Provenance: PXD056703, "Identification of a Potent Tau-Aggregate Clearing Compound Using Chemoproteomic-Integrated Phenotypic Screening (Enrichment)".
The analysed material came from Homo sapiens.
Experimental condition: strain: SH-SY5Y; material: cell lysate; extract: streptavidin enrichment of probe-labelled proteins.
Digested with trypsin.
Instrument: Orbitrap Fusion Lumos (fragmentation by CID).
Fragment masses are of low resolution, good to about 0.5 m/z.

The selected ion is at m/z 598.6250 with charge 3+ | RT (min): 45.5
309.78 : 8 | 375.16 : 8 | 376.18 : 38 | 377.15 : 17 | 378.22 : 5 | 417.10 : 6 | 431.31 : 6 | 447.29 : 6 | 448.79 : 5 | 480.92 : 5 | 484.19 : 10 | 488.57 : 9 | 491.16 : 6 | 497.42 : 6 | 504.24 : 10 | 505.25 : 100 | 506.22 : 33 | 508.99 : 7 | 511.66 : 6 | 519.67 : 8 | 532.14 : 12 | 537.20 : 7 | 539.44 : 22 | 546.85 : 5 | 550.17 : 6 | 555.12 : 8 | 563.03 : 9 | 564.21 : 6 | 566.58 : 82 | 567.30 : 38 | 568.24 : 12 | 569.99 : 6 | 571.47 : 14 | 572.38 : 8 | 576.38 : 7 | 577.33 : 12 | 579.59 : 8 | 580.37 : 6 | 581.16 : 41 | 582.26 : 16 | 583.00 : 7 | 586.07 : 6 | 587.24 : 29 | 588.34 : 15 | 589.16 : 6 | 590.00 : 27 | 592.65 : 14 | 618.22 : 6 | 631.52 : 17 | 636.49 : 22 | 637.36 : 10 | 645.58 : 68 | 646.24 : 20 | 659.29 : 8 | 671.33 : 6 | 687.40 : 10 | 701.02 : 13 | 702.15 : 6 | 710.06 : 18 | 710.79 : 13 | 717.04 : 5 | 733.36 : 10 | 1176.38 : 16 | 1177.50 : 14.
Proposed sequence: TADSEVNTDQDIEK[TMT6plex] [99%]
Calculated mass: 1792.8530 Da | Error: +0.1 ppm | Bonds covered: 8 of 13 | Protein match: RING finger protein 214 (RNF214, Q8ND24) | Measured neutral mass: 1792.853 Da
Peak identities: 309.78 (y3^2) | 375.16 (b4) | 376.18 (y1) | 431.31 (y5^2) | 504.24 (b5) | 505.25 (y2) | 506.22 (y2 iso1) | 539.44 (y7^2) | 587.24 (y8-18^2) | 592.65 (p-18^3) | 618.22 (y3) | 646.24 (y9^2) | 710.79 (y10^2) | 717.04 (b7) | 733.36 (y4) | 1176.38 (b11) | 1177.50 (b11 iso1)